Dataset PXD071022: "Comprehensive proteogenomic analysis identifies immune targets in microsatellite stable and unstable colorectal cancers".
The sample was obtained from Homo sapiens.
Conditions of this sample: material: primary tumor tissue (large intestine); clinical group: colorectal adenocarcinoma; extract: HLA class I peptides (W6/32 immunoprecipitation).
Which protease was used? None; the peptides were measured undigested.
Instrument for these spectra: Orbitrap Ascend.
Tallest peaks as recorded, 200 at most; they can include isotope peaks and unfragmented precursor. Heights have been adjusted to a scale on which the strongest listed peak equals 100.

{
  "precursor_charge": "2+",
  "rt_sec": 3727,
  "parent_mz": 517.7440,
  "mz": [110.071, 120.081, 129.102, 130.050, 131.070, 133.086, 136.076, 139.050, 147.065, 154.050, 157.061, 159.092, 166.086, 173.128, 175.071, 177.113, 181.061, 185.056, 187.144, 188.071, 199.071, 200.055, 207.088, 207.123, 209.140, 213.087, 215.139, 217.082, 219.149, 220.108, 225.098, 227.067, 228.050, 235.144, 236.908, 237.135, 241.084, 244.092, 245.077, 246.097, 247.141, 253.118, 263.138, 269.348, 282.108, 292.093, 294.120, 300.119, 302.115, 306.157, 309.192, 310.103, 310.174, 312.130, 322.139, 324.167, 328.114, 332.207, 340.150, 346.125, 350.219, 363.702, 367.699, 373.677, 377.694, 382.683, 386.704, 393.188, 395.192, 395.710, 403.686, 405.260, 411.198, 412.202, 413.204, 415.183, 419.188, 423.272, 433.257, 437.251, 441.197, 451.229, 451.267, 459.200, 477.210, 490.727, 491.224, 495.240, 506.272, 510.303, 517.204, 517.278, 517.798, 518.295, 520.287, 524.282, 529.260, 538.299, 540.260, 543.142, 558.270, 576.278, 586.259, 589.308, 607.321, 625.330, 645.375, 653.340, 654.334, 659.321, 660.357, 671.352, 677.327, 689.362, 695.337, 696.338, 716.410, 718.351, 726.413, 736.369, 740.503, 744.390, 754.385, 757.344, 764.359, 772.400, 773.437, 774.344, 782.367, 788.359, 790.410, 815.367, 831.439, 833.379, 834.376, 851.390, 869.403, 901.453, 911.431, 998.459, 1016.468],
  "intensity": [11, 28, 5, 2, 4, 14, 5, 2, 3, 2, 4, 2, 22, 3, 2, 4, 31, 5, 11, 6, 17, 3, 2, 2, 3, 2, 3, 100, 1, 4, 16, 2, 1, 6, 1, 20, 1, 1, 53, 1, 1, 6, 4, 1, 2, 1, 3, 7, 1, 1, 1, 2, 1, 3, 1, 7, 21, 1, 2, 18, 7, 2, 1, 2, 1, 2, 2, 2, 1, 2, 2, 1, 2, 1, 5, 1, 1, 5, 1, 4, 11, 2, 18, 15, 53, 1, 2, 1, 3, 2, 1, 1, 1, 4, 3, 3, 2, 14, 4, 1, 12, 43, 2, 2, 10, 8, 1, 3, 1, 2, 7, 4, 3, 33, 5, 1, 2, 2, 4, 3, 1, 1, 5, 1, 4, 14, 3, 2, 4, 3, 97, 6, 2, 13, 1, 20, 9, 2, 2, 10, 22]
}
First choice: DETLVHSSF - 99%
Mods: none
Molecular formula: C45H67N11O17
Monoisotopic mass: 1033.4716 Da
Precursor mass error: +1.7 ppm
Intensity explained: 66%
Backbone bonds with an ion: 7 of 8
Observed mass: 1033.473 Da
Annotated peaks: 110.071 -> immonium H; 120.081 -> immonium F; 157.061 -> SS-18 internal; 166.086 -> y(1); 175.071 -> SS internal; 187.144 -> TL-28 internal; 207.088 -> HS-18 internal; 209.140 -> VH-28 internal; 215.139 -> TL internal; 217.082 -> a(2); 225.098 -> HS internal; 227.067 -> b(2)-18; 237.135 -> VH internal; 245.077 -> b(2); 253.118 -> y(2); 294.120 -> HSS-18 internal; 306.157 -> VHS-18 internal; 312.130 -> HSS internal; 322.139 -> y(3)-18; 324.167 -> VHS internal; 328.114 -> b(3)-18; 340.150 -> y(3); 346.125 -> b(3); 350.219 -> LVH internal; 382.683 -> b(7)-18^2; 386.704 -> y(7)-18^2; 395.710 -> y(7)^2; 411.198 -> VHSS internal; 412.202 -> VHSS internal iso1; 437.251 -> LVHS internal; 441.197 -> b(4)-18; 451.229 -> y(8)-18^2; 451.267 -> TLVH internal; 459.200 -> y(4)-18; 477.210 -> y(4); 576.278 -> y(5); 671.352 -> y(6)-18; 677.327 -> b(6)-18; 689.362 -> y(6); 695.337 -> b(6); 696.338 -> b(6) iso1; 764.359 -> b(7)-18; 772.400 -> y(7)-18; 782.367 -> b(7); 790.410 -> y(7); 851.390 -> b(8)-18; 869.403 -> b(8)